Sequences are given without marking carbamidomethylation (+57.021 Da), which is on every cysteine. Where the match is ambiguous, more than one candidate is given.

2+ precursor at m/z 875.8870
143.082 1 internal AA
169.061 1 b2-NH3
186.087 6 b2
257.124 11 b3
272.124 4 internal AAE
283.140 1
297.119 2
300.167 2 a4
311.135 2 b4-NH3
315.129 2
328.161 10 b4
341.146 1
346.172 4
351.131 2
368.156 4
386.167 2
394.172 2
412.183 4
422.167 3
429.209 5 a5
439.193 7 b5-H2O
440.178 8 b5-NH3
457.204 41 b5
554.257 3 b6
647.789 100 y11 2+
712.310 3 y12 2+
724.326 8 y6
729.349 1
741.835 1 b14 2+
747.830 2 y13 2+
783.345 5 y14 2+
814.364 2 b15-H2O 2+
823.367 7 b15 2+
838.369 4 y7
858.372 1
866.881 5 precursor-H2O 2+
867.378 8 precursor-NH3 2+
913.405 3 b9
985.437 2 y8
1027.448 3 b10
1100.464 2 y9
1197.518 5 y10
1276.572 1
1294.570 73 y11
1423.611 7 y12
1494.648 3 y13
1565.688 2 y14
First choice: GQAAEPPDFNPRDSYS
Confidence in the match: confident
PTMs: none | Calculated monoisotopic mass: 1749.7594 Da | Mass error: +0.0 ppm | Share of listed intensity explained: 92% | Bond coverage: 11 of 15 | Order not fixed by the main ion series: G1-Q2, P11-S14

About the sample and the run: The sample: run type: standard. The data were collected using HCD fragmentation. No biological sample was used; the peptides were synthesised.